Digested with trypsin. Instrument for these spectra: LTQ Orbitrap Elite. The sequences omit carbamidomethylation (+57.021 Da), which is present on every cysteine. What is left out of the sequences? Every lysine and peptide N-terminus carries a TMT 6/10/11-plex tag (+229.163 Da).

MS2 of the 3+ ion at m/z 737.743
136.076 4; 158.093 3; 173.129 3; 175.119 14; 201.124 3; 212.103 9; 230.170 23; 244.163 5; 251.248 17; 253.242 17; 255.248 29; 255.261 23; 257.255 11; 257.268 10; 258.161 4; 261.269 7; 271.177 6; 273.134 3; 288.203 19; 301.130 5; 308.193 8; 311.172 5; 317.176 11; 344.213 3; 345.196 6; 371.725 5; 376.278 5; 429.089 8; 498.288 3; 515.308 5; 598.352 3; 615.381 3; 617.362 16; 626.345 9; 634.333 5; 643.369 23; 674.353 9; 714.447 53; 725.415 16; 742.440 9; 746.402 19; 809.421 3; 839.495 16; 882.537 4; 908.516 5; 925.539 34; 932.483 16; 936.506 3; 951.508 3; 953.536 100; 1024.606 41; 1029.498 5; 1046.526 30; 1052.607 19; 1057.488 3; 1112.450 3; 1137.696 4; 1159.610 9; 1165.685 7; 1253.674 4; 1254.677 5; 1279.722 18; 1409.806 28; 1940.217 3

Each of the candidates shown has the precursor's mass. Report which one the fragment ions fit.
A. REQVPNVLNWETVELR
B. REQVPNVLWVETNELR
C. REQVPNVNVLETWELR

A, namely REQVPNVLNWETVELR.

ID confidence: 0.99
Fragment annotation: 158.093: y1-NH3 | 173.129: TV-CO internal | 175.119: y1 | 201.124: TV internal | 212.103: PN internal | 230.170: tag ion | 258.161: b2²⁺ | 271.177: y2-NH3 | 273.134: NW-CO internal | 288.203: y2 | 301.130: NW internal | 311.172: VPN internal | 371.725: b4²⁺ | 498.288: b2-NH3 | 515.308: b2 | 615.381: a3 | 617.362: y5 | 626.345: b3-NH3 | 643.369: b3 | 714.447: a4 | 725.415: b4-NH3 | 742.440: b4 | 746.402: y6 | 839.495: b5 | 925.539: a6 | 932.483: y7 | 936.506: b6-NH3 | 953.536: b6 | 1024.606: a7 | 1029.498: y8-NH3 | 1046.526: y8 | 1052.607: b7 | 1137.696: a8 | 1159.610: y9 | 1165.685: b8 | 1279.722: b9